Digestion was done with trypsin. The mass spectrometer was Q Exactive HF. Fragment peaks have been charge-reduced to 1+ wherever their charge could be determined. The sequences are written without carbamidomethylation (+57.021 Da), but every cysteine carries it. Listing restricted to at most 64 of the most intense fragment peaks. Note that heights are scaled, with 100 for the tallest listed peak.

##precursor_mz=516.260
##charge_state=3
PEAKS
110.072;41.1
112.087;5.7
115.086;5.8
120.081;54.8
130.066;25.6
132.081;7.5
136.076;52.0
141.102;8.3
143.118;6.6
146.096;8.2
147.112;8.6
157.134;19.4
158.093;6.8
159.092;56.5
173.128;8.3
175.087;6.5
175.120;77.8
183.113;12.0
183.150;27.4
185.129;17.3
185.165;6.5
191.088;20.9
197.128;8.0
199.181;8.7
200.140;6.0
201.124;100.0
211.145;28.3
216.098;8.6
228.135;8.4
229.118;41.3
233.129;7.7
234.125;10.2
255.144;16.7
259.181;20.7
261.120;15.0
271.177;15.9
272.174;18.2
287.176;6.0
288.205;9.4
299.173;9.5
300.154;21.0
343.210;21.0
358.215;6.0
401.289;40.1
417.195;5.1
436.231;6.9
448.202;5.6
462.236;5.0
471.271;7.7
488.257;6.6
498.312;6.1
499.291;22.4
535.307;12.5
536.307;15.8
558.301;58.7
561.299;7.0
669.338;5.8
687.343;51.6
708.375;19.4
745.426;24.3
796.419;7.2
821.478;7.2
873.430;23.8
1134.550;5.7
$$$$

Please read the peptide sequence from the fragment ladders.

In neutral form, the 3+ precursor at m/z 516.260 has a mass of 1545.758 Da.

From the C-terminus, the y series, with water plus one proton (19.018) as its origin:
y1 175.120: +156.102 = R
y2 272.174: +97.054 = P
y3 343.210: +71.036 = A
y4 471.271: +128.061 = Q
y5 558.301: +87.030 = S
y6 687.343: +129.042 = E
y7 873.430: +186.087 = W
y9 1134.550: +261.120 = perhaps F + N (order unknown)
The gap from the last y ion to the whole peptide (MH+) is 412.22, which corresponds to an unresolved gap

b series, N-terminal end first, starting from the mass of a proton (1.007):
b2 229.118: +228.111 = perhaps D + L/I, or E + V, or M + P (order unknown)
b3 300.154: +71.036 = A

Between the cleavages of b 300.154 and y 1134.550, by the precursor mass: 113.07 = L/I

Together the steps give [gap 228.111]AL[gap 261.120]WESQAPR, with each open stretch written as its mass. I and L are not distinguished.

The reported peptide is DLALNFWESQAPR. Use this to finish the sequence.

DL accounts for the 228.111 gap (calc. 228.111).
NF accounts for the 261.120 gap (calc. 261.111).
Total: 1545.758 Da calculated, 1545.758 Da from the precursor.

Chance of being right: 99%
Marked peaks: 112.09 (imm. R-NH3) | 120.08 (imm. F) | 157.13 (LA-CO internal) | 158.09 (y1-NH3) | 159.09 (imm. W) | 175.12 (y1) | 185.13 (LA internal) | 200.14 (LN-CO internal) | 201.12 (a2) | 216.10 (SQ internal) | 228.14 (LN internal) | 229.12 (b2) | 255.14 (y2-NH3) | 272.17 (y2) | 299.17 (ALN internal) | 300.15 (b3) | 343.21 (y3) | 448.20 (NFW internal) | 471.27 (y4) | 558.30 (y5) | 669.34 (y6-H2O) | 687.34 (y6) | 873.43 (y7) | 1134.55 (y9)